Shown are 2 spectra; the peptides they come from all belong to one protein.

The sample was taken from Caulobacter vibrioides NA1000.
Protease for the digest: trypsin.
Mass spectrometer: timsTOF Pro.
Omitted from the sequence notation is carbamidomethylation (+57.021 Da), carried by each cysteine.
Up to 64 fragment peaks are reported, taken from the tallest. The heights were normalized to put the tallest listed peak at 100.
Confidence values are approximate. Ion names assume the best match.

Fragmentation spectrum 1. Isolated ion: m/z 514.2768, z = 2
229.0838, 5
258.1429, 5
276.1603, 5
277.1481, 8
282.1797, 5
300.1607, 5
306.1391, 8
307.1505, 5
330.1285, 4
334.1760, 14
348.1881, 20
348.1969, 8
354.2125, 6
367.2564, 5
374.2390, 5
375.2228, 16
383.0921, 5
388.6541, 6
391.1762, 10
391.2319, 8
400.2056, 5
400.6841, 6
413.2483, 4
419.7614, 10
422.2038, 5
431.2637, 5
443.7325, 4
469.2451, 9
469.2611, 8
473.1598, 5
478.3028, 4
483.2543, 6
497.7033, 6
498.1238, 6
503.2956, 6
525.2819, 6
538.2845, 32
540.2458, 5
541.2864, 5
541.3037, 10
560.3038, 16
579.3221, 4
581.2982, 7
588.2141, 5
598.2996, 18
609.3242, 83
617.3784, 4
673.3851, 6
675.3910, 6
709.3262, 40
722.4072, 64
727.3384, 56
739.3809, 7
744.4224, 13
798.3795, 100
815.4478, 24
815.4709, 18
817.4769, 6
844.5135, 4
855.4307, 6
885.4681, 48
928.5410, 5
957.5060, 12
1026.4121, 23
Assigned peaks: {"y3 +VEK": 375.22, "y4 +Y": 538.28, "y5 +A": 609.32, "y6 +L": 722.41, "y7 +Y": 885.47, "b3 +AAY": 306.14, "y2-H2O": 258.14, "int(AYV)": 334.18, "int(AYL)": 348.19}
Likeliest peptide: AAYLAYVEK
How sure: firm
Probably co-isolated: VLAALEGVQK (2+), giving y3 374.24, y5 560.30, y6 673.39, y7 744.42, y9 928.54

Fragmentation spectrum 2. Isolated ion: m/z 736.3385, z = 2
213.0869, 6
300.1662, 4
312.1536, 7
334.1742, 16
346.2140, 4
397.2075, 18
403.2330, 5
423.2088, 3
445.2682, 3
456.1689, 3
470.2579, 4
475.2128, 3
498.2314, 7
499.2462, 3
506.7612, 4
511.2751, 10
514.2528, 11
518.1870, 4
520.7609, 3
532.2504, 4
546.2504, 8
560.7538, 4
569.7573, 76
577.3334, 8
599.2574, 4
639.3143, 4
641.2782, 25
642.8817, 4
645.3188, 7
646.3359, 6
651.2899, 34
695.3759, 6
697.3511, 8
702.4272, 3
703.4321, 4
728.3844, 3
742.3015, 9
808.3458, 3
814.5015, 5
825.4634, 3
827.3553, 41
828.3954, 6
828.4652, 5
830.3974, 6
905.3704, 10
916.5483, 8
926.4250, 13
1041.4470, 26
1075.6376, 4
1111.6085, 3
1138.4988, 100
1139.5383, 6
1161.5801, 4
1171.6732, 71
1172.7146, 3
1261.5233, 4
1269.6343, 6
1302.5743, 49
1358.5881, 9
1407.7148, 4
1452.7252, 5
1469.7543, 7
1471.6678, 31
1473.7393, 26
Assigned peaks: {"y3 +YSK": 397.21, "y5 +ED": 641.28, "y6 +W": 827.36, "y7 +V": 926.43, "y8 +D": 1041.45, "y9 +P": 1138.50, "y9^2": 569.76, "y10^2 +Y": 651.29, "y11 +G": 1358.59, "b3 +IGY": 334.17, "b5 +PD": 546.25, "b6 +V": 645.32, "y9-H2O^2": 560.75, "prec": 1471.67, "int(PD)": 213.09, "int(PDV)": 312.15, "int(PDVW)": 498.23, "int(PDVWED)": 742.30}
Likeliest peptide: IGYPDVWEDYSK
How sure: firm

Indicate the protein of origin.
Zinc metalloprotease (CCNA_03619, A0A0H3CCN8).

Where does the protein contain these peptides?
AAYLAYVEK (229-237), IGYPDVWEDYSK (447-458).

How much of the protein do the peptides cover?
The coverage comes to 21 of 706 residues, or 3%.